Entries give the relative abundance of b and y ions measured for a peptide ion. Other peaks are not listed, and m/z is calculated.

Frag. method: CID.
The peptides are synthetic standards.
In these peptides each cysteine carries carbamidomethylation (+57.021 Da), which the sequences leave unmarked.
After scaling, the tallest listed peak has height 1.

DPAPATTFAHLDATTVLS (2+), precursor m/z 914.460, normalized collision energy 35
284.124 : 0.020 (b3+)
419.250 : 0.020 (y4+)
452.214 : 0.020 (b5+)
520.298 : 0.020 (y5+)
553.262 : 0.010 (b6+)
654.309 : 0.050 (b7+)
705.338 : 0.040 (b14++)
706.362 : 0.010 (y7+)
755.862 : 0.080 (b15++)
772.901 : 0.070 (y15++)
801.378 : 0.110 (b8+)
805.396 : 0.580 (b16++)
808.420 : 0.040 (y16++)
819.446 : 0.020 (y8+)
856.946 : 0.030 (y17++)
861.938 : 1.000 (b17++)
872.415 : 0.050 (b9+)
956.505 : 0.030 (y9+)
1009.474 : 0.020 (b10+)
1027.542 : 0.020 (y10+)
1122.558 : 0.060 (b11+)
1174.610 : 0.010 (y11+)
1237.585 : 0.040 (b12+)
1275.658 : 0.020 (y12+)
1308.622 : 0.080 (b13+)
1409.670 : 0.080 (b14+)
1510.717 : 0.030 (b15+)
1544.796 : 0.020 (y15+)
1609.786 : 0.020 (b16+)

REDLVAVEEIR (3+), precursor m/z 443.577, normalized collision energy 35
175.119 : 0.070 (y1+)
201.093 : 0.020 (b3++)
273.648 : 0.060 (y4++)
286.151 : 0.020 (b2+)
288.203 : 0.110 (y2+)
307.169 : 0.190 (b5++)
323.182 : 0.600 (y5++)
342.687 : 0.530 (b6++)
358.701 : 0.810 (y6++)
392.222 : 1.000 (b7++)
401.178 : 0.020 (b3+)
408.235 : 0.070 (y7++)
417.246 : 0.300 (y3+)
456.743 : 0.160 (b8++)
514.262 : 0.310 (b4+)
521.264 : 0.150 (b9++)
522.290 : 0.060 (y9++)
546.288 : 0.990 (y4+)
577.806 : 0.110 (b10++)
613.330 : 0.680 (b5+)
645.357 : 0.310 (y5+)
684.367 : 0.630 (b6+)
716.394 : 0.300 (y6+)
783.436 : 0.100 (b7+)

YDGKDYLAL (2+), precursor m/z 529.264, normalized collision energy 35
203.139 : 0.310 (y2+)
279.098 : 0.340 (b2+)
316.223 : 0.040 (y3+)
336.119 : 0.020 (b3+)
428.198 : 0.080 (b7++)
463.716 : 0.780 (b8++)
464.214 : 0.200 (b4+)
479.286 : 0.070 (y4+)
579.241 : 0.060 (b5+)
594.313 : 0.030 (y5+)
722.408 : 0.010 (y6+)
742.304 : 0.090 (b6+)
779.430 : 0.660 (y7+)
855.388 : 0.700 (b7+)
894.457 : 0.080 (y8+)
926.425 : 1.000 (b8+)

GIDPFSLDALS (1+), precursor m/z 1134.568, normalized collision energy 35
530.261 : 0.010 (b5+)
605.314 : 0.020 (y6+)
617.293 : 0.030 (b6+)
730.377 : 0.100 (b7+)
845.404 : 0.120 (b8+)
849.435 : 0.300 (y8+)
916.441 : 0.360 (b9+)
964.462 : 0.010 (y9+)
1029.525 : 1.000 (b10+)